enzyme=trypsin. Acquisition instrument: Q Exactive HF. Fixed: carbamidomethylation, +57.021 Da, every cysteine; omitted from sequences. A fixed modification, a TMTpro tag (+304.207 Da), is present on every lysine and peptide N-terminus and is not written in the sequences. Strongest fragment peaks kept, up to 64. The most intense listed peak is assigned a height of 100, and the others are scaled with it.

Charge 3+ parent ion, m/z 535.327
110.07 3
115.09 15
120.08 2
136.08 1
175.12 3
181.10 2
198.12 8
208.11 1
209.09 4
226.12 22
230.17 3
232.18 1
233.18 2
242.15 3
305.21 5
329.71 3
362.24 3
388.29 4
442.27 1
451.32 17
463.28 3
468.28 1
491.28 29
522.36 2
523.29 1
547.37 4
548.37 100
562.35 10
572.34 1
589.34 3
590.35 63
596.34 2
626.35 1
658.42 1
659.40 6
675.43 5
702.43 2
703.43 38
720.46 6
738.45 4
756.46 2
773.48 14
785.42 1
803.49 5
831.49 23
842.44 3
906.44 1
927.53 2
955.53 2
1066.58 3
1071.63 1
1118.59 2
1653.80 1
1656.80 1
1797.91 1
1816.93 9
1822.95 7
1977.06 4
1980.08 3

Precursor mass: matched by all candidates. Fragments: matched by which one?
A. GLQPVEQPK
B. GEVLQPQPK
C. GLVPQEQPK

B, that is, GEVLQPQPK. Matched b and y ions per candidate: 3 for A, 8 for B and 3 for C.

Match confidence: secure, 99%
Fragment ions: 548.37 is y2; 590.35 is b3; 703.43 is b4; 491.28 is b2; 831.49 is b5; 226.12 is int. QP; 451.32 is y1; 773.48 is y4; 562.35 is a3; 198.12 is int. QP-CO; 659.40 is y3-NH3; 675.43 is a4; 803.49 is a5; 305.21 is whole tag; 463.28 is a2; 242.15 is int. LQ; 362.24 is b1; 756.46 is y4-NH3; 658.42 is y3-H2O; 572.34 is b3-H2O